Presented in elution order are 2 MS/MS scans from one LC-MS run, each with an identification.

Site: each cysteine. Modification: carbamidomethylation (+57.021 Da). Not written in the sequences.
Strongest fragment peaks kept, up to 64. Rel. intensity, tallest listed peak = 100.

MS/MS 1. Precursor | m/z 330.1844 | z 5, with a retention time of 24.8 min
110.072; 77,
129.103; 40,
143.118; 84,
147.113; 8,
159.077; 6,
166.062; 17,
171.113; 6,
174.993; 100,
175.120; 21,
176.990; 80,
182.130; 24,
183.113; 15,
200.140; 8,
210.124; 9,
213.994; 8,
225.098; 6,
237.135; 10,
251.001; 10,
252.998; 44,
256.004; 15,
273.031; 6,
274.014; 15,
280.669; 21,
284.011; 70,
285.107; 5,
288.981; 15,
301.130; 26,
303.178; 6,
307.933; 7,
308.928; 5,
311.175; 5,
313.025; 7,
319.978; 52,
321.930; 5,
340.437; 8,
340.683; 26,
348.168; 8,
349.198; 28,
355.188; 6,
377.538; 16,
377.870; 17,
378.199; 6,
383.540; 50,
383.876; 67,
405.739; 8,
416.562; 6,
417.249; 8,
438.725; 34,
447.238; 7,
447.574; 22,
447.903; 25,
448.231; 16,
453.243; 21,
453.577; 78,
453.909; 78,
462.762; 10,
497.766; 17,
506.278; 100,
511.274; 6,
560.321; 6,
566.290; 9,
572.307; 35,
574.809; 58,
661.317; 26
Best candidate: TGLQVHSNLHAGRTR
Probability: 0.99
Alternatives: nothing close
Modified residues: none | Error: +5.8 ppm | Cleavages seen: 9 of 14
Peak assignments:
mz,ion
110.072,H immonium
159.077,b2
175.120,y1
280.669,y5++
340.683,y6-NH3++
349.198,y6++
383.540,y10+++
383.876,y10+++ isotope
405.739,y7++
416.562,y11+++
462.762,y8++
497.766,y9-NH3++
506.278,y9++
566.290,y10-NH3++
574.809,y10++

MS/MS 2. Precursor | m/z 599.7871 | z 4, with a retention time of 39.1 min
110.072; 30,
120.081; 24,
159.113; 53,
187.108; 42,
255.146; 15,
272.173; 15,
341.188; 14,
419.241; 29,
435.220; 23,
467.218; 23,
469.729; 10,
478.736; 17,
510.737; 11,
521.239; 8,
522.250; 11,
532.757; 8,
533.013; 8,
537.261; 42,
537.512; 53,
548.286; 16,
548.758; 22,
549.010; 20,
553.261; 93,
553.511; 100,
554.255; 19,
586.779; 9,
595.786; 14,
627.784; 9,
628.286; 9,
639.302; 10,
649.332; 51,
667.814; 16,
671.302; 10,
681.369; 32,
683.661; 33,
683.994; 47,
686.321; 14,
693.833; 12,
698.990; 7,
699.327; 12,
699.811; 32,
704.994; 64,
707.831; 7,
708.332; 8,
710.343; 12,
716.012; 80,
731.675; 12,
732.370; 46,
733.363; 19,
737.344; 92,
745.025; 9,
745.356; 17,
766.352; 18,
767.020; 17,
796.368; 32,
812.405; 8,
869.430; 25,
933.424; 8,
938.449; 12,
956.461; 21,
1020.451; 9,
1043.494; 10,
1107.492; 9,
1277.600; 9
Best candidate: VSPGTRPTAMGSFSSHM[Oxidation]TEFPR
Probability: 0.99
Alternatives: nothing close
Modified residues: oxidation on M17 | Error: +6.0 ppm | Cleavages seen: 14 of 21
Peak assignments:
mz,ion
110.072,H immonium
120.081,F immonium
159.113,a2
187.108,b2
255.146,y2-NH3
272.173,y2
419.241,y3
435.220,y7-CH4SO++
467.218,y7++
478.736,y8-CH4SO++
510.737,y8++
522.250,y9-CH4SO++
548.286,y4
553.261,y20++++
553.511,y20++++ isotope
554.255,y9++
595.786,y10-CH4SO++
627.784,y10++
628.286,y10++ isotope
639.302,y11-CH4SO++
649.332,y5
667.814,y12-CH4SO++
671.302,y11++
699.811,y12++
704.994,y19+++
732.370,y6-CH4SO
737.344,y20+++
766.352,y21+++
796.368,y6
869.430,y7-CH4SO
933.424,y7
956.461,y8-CH4SO
1020.451,y8
1043.494,y9-CH4SO
1107.492,y9
1277.600,y11-CH4SO

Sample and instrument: Sample from Homo sapiens. The peptides come from proteins digested with trypsin. Fragmentation was done with HCD.